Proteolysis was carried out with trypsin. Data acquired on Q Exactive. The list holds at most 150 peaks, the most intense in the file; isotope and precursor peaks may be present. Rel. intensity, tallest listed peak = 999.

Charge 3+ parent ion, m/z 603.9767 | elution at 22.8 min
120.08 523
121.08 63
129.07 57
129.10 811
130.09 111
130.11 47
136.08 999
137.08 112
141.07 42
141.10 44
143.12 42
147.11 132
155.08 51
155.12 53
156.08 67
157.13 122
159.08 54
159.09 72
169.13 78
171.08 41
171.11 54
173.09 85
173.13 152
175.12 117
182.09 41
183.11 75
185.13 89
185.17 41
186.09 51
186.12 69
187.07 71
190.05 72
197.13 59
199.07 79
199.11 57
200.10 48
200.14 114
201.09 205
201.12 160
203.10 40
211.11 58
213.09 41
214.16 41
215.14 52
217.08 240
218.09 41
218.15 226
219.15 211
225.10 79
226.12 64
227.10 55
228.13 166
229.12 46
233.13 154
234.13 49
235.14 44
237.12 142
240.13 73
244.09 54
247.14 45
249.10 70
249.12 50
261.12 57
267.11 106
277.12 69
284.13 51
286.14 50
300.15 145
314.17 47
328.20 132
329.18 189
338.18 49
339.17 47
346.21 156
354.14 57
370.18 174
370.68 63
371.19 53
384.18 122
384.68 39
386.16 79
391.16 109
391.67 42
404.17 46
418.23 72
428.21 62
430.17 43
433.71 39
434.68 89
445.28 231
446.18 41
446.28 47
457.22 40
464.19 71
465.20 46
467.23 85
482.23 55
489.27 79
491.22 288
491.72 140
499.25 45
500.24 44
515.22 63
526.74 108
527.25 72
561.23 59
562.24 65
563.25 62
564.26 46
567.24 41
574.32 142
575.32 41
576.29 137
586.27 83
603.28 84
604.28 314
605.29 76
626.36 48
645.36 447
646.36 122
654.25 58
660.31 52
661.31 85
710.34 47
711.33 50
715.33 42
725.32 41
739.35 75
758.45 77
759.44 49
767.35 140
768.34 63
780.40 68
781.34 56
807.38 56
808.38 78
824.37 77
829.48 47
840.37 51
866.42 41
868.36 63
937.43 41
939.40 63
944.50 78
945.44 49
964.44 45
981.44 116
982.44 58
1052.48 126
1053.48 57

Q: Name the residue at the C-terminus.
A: It is lysine (K).

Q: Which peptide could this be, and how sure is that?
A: ISHEHYVDAIAEVQAK (confidence 99%)

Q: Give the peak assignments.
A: 129.10: y1-H2O; 130.09: y1-NH3; 130.11: y1-H2O 13C; 136.08: immonium Y; 137.08: immonium Y 13C; 147.11: y1; 173.13: a2; 183.11: b2-H2O; 200.14: y2-H2O; 201.12: b2; 218.15: y2; 286.14: int. VDA; 300.15: int. DAI; 314.17: y6-H2O^2; 328.20: y3-H2O; 329.18: y3-NH3; 338.18: b3; 346.21: y3; 354.14: int. SHE; 371.19: int. DAIA; 384.18: b6^2; 384.68: b6^2 13C; 386.16: int. HEH-H2O; 404.17: int. HEH; 428.21: int. AEVQ; 430.17: int. EHY; 433.71: b7^2; 445.28: y4; 446.28: y4 13C; 467.23: b4; 482.23: b8-H2O^2; 491.22: b8^2; 491.72: b8^2 13C; 515.22: int. HYVD; 526.74: b9^2; 527.25: b9^2 13C; 567.24: int. HEHY; 574.32: y5; 586.27: b5-H2O; 645.36: y6; 646.36: y6 13C; 739.35: a6; 758.45: y7; 767.35: b6; 829.48: y8; 866.42: b7; 944.50: y9; 981.44: b8; 982.44: b8 13C; 1052.48: b9; 1053.48: b9 13C

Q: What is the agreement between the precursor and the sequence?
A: Calc. m/z 603.9758, error +1.4 ppm.

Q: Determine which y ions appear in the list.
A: y1, y2, y3, y4, y5, y6, y7, y8 and y9.